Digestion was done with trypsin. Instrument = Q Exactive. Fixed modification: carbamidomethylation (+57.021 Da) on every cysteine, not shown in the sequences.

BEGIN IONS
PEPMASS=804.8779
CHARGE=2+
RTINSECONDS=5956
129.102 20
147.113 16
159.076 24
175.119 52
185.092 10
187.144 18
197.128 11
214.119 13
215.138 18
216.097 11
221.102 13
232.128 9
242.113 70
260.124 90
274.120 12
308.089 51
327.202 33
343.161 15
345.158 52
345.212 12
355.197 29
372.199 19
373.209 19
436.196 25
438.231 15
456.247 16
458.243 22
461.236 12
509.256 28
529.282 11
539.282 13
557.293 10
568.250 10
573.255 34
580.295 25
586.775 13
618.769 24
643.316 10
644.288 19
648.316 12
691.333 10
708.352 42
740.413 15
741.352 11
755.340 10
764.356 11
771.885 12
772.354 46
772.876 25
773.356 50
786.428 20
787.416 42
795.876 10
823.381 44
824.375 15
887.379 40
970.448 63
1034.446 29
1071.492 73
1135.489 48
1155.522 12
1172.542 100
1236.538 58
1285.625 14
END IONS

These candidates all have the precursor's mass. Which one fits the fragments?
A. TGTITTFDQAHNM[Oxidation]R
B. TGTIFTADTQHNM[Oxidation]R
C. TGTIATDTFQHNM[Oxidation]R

Option: A; peptide: TGTITTFDQAHNM[Oxidation]R. b and y ions matched: 14 for A, 8 for B and 8 for C.

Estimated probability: 0.99
Explained peaks: 175.119 [y1], 436.196 [y3], 573.255 [y4], 644.288 [y5], 772.354 [y6], 887.379 [y7], 1034.446 [y8], 1135.489 [y9], 568.250 [y9++], 1236.538 [y10], 618.769 [y10++], 159.076 [b2], 260.124 [b3], 373.209 [b4], 372.199 [y3-CH4SO], 509.256 [y4-CH4SO], 580.295 [y5-CH4SO], 708.352 [y6-CH4SO], 823.381 [y7-CH4SO], 970.448 [y8-CH4SO], 1071.492 [y9-CH4SO], 1172.542 [y10-CH4SO], 586.775 [y10-CH4SO++], 1285.625 [y11-CH4SO], 242.113 [b3-H2O], 355.197 [b4-H2O], 456.247 [b5-H2O], 557.293 [b6-H2O], 232.128 [a3], 345.212 [a4], 772.876 [prec-CH4SO++], 795.876 [prec-H2O++]